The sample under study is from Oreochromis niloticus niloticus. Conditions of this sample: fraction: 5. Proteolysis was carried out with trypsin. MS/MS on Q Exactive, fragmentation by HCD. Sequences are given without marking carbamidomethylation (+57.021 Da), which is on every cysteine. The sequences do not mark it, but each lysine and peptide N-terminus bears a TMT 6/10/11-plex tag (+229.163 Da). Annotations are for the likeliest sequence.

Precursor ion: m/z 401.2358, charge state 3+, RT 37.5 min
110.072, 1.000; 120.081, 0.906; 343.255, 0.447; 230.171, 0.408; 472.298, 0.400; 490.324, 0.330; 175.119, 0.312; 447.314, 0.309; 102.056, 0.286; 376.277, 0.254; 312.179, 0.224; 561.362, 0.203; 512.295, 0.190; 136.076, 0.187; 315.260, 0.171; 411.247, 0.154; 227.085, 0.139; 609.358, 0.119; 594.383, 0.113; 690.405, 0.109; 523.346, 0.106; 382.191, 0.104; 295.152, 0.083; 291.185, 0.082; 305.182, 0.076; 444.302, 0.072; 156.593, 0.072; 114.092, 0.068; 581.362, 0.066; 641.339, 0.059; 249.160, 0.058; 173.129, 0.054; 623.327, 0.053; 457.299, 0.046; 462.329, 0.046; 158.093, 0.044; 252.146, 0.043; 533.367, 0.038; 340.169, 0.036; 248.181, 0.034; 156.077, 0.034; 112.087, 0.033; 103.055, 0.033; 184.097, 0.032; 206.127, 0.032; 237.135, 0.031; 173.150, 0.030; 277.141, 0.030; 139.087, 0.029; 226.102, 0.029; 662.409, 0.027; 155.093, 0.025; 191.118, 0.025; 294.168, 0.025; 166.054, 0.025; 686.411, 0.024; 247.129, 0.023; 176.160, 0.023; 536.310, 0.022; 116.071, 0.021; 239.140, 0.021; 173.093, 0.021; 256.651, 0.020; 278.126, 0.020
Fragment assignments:
175.12,y1 +R
312.18,y2 +H
156.59,y2++
411.25,y3 +V
206.13,y3++
512.30,y4 +T
256.65,y4++
641.34,y5 +E
343.26,b1 +I
490.32,b2 +F
561.36,b3 +A
690.41,b4 +E
158.09,y1-NH3
294.17,y2-H2O
295.15,y2-NH3
623.33,y5-H2O
315.26,a1
462.33,a2
533.37,a3
662.41,a4
237.14,internal VH
102.06,imm. E
110.07,imm. H
112.09,imm. R-NH3
120.08,imm. F
230.17,whole tag
Plausible peptides:
- IFAETVHR	99%
Modified residues: only the fixed ones | Formula: C52[13C]4H89N14[15N]O14 | Error: +3.1 ppm | Matched intensity: 65% | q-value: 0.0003 | From protein: Arachidonate--CoA ligase (SLC27A4, A0A669EZA7) | Neutral mass: 1200.686 Da | Order not shown by the fragments: none